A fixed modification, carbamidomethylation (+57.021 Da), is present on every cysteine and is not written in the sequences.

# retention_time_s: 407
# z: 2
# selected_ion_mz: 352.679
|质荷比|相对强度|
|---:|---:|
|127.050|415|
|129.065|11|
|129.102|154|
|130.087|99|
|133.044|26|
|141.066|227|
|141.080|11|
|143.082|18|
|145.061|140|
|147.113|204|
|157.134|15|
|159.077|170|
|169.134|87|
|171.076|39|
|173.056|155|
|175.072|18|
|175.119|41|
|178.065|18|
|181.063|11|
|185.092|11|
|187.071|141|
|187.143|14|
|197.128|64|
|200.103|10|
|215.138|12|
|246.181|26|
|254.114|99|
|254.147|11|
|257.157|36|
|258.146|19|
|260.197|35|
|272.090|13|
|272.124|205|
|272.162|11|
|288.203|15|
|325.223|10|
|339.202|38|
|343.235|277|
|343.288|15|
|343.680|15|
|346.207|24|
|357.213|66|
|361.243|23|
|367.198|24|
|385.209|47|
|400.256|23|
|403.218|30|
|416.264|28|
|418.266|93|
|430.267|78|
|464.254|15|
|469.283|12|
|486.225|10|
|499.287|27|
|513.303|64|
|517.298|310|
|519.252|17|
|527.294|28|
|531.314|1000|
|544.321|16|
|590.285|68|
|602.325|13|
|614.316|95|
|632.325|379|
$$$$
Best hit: CGALAGR
Chance of being right: 85%
Molecular formula: C27H49N11O9S | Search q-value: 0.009 | Order not shown by the fragments: G2-A3, L4-G6
Fragment annotation:
y1: 175.12
y4: 416.26
y6: 544.32
y6-17: 527.29
a1: 133.04
p-18^2: 343.68

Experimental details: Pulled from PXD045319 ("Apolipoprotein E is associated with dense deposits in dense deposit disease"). Source organism: Homo sapiens. Experimental condition: material: laser-microdissected glomeruli (FFPE kidney biopsy). Protease used: trypsin.